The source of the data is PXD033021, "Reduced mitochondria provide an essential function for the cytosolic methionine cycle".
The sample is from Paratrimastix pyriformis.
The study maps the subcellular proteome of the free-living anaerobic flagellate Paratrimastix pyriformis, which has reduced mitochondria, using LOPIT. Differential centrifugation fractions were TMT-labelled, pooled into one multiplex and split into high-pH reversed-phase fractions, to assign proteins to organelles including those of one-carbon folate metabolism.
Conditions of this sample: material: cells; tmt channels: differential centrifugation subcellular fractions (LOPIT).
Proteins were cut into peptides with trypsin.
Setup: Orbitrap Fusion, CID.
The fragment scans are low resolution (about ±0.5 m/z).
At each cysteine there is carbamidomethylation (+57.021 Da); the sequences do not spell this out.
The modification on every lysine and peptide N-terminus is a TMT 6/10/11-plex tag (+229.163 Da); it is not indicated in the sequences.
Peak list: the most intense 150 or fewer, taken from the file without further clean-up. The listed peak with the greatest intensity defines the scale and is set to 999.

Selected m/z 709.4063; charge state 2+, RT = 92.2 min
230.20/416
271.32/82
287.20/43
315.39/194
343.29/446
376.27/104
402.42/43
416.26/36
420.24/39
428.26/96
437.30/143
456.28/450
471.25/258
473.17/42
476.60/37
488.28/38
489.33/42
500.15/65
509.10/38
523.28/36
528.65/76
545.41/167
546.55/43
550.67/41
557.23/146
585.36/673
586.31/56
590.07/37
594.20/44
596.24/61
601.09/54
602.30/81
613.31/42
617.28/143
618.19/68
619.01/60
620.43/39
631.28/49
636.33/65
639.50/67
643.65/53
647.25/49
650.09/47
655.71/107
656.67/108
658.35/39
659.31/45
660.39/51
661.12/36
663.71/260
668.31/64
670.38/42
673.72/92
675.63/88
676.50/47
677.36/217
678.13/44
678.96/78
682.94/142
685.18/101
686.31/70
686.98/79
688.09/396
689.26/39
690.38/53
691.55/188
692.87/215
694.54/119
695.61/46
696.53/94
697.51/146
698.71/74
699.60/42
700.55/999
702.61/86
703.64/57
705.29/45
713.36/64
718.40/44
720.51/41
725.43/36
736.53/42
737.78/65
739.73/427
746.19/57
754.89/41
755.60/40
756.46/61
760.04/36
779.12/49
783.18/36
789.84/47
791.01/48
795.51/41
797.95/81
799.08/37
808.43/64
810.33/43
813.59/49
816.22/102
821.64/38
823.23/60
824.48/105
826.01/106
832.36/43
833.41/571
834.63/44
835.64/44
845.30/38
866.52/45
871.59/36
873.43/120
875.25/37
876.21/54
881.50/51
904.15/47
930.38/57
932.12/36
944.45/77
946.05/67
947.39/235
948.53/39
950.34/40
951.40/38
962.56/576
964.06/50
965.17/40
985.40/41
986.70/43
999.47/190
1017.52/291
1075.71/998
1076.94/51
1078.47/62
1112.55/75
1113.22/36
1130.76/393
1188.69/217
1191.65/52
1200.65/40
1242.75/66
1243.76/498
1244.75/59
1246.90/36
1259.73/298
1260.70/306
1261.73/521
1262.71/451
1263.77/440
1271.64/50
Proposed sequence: LLEQCGSIIR
Certainty: confident, 99%
Modified residues: only the fixed ones; Formula: C58[13C]4H109N16[15N]O18S; Monoisotopic mass: 1416.7962 Da; Explained intensity: 40%; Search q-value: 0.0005; From protein: RNA-binding protein 25 (PAPYR_11312, A0ABQ8U8Z2); Protein's organism: Paratrimastix pyriformis; Measured neutral mass: 1416.798 Da; Order taken from the database: Q4-C5
Matched peaks:
ion	m/z
a1	315.39
b1	343.29
a2	428.26
b2	456.28
y4-NH3	471.25
y4	488.28
y5	545.41
y5 13C	546.55
a3	557.23
b3	585.36
b3 13C	586.31
b4-NH3	696.53
parent-H2O++	700.55
y7	833.41
b5	873.43
y8	962.56
b7-H2O	999.47
b7	1017.52
y9	1075.71
b8	1130.76
b9	1243.76
b9 13C	1244.75